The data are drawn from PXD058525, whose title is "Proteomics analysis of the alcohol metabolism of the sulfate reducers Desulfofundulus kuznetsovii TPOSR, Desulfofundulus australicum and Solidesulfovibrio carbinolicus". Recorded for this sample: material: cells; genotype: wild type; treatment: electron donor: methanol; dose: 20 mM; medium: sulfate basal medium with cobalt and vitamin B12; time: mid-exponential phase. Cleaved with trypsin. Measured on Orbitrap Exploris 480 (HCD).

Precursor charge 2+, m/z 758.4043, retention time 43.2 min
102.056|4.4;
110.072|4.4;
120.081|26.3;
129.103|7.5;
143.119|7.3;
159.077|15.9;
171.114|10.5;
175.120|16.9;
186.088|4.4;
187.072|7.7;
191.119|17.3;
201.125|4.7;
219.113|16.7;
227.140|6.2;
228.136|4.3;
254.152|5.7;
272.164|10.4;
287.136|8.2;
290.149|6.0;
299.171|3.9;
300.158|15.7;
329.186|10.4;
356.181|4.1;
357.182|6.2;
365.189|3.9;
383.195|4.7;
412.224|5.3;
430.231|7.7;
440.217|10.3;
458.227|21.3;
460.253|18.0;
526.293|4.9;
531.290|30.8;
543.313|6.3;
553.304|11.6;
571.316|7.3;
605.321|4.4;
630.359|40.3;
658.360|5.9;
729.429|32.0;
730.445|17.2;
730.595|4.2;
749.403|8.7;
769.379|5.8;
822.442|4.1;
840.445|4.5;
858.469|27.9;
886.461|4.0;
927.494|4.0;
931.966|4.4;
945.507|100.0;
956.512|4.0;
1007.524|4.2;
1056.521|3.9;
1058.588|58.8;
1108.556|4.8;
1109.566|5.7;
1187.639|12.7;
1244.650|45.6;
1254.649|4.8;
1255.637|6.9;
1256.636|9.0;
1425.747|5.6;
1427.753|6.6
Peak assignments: 102.056 -> immonium E | 143.119 -> int. GL-CO | 159.077 -> b2 | 171.114 -> int. GL | 175.120 -> y1 | 187.072 -> int. GE | 201.125 -> int. LS | 228.136 -> int. GLG | 254.152 -> b3-H2O | 272.164 -> b3 | 290.149 -> y2 | 300.158 -> int. LGE | 329.186 -> b4 | 357.182 -> int. GLGE | 430.231 -> a5 | 440.217 -> b5-H2O | 458.227 -> b5 | 460.253 -> y4 | 531.290 -> y5 | 543.313 -> a6 | 553.304 -> b6-H2O | 571.316 -> b6 | 630.359 -> y6 | 729.429 -> y7 | 749.403 -> parent-H2O++ | 769.379 -> b8-H2O | 840.445 -> y8-H2O | 858.469 -> y8 | 886.461 -> b9 | 927.494 -> y9-H2O | 945.507 -> y9 | 1058.588 -> y10 | 1187.639 -> y11 | 1244.650 -> y12
Proposed peptide: TGLGELSEVVAGLDR
How sure: 0.90
Chemical formula: C64H110N18O24 | Calculated monoisotopic mass: 1514.7940 Da | Precursor mass error: +0.0 ppm | Share of listed intensity explained: 73% | Bond coverage: 12 of 14 | Neutral mass: 1514.794 Da | Residues whose order the peaks leave open: T1-G2, G12-L13